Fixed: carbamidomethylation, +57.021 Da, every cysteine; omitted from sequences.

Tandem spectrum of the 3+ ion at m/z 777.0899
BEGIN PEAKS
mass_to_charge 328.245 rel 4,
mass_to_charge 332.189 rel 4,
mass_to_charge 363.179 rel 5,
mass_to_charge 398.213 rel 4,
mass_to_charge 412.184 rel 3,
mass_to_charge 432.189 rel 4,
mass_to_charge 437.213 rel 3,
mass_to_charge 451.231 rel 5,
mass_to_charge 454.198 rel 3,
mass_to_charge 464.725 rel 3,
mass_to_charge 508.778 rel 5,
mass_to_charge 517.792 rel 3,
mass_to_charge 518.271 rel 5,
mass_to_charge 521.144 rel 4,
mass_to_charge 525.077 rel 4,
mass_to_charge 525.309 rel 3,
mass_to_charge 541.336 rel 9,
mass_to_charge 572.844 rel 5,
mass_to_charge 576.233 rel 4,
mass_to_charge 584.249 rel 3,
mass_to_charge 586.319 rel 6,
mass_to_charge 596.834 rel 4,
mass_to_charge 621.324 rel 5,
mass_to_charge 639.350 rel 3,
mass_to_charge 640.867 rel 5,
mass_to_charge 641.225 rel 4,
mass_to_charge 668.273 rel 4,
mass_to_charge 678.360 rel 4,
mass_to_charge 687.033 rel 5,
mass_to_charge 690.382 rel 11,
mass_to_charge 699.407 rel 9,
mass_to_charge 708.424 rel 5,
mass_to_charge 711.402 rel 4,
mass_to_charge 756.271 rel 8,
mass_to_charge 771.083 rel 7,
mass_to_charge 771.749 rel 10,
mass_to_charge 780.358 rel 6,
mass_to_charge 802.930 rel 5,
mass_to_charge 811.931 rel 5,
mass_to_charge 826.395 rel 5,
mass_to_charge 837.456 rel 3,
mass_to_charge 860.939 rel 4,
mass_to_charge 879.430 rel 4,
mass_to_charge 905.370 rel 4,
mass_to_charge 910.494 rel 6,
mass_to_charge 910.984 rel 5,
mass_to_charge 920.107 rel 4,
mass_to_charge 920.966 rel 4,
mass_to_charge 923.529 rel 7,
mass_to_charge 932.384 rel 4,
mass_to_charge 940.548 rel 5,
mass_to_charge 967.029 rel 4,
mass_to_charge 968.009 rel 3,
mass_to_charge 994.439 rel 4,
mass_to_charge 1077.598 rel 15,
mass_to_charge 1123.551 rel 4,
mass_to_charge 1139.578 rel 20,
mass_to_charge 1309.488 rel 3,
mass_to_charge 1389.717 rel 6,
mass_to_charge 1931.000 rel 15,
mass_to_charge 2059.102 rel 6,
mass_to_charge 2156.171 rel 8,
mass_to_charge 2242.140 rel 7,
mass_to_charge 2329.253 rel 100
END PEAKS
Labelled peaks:
398.21 y3
1139.58 y10
1389.72 y12
586.32 b6
699.41 b7
940.55 b9
1077.60 b10
811.93 b15^2
690.38 y6-NH3
923.53 b9-NH3
802.93 b15-H2O^2
771.08 prec-H2O^3
2329.25 prec
Suggested sequence: ATVKGELIQHISSEEPVLHNK
Certainty: highly likely
Close rivals: none found
Mods: none
Formula: C102H169N29O33
Theoretical neutral mass: 2328.2438 Da
Share of listed intensity explained: 45%
Bond coverage: 7 of 20
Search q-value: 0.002
Source protein: L-lactate dehydrogenase (Ldhal6b, Q8BVP2)
Position in protein: 52-72
Protein's organism: Mus musculus
Neutral mass: 2328.248 Da
Peptide ends: one end was not made by the enzyme

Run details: The sample was prepared from Mus musculus. Digest: trypsin. Mass spectrometer: timsTOF Pro. Fragment peaks have been charge-reduced to 1+ wherever their charge could be determined.